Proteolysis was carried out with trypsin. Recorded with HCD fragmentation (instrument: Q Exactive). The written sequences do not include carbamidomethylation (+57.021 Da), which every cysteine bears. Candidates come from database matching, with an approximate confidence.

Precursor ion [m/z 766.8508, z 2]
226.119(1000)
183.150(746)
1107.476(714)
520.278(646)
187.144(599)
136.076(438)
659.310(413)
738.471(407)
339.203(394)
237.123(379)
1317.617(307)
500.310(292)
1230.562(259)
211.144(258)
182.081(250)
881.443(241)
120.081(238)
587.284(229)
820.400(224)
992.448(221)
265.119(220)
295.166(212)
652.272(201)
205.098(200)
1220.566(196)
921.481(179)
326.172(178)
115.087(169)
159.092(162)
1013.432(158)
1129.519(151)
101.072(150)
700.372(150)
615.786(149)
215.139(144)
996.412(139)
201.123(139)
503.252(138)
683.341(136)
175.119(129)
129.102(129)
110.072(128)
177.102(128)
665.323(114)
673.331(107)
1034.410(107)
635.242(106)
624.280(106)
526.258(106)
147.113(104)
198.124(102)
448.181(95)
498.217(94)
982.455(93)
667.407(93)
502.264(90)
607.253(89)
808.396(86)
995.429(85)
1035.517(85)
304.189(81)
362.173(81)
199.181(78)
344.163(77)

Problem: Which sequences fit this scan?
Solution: TYSNWPTYPQLY
Probability correct: 90%

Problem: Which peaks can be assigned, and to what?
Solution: 182.081 is y1; 295.166 is y2; 520.278 is y4; 683.341 is y5; 881.443 is y7; 265.119 is b2; 652.272 is b5; 1013.432 is b8; 502.264 is y4-18; 503.252 is y4-17; 448.181 is b4-18; 635.242 is b5-17; 995.429 is b8-18; 996.412 is b8-17; 237.123 is a2; 624.280 is a5; 339.203 is PQL internal; 344.163 is PTY-18 internal; 362.173 is PTY internal; 587.284 is PTYPQ internal; 700.372 is PTYPQL internal; 101.072 is imm Q; 136.076 is imm Y; 159.092 is imm W

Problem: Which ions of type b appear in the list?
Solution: b2, b5 and b8.

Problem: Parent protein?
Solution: Glutaredoxin-3 (Glrx3, Q9CQM9, Mus musculus), residues 195 to 206 (not unique: other genes encoding it, 25).

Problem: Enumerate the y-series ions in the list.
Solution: y1, y2, y4, y5 and y7.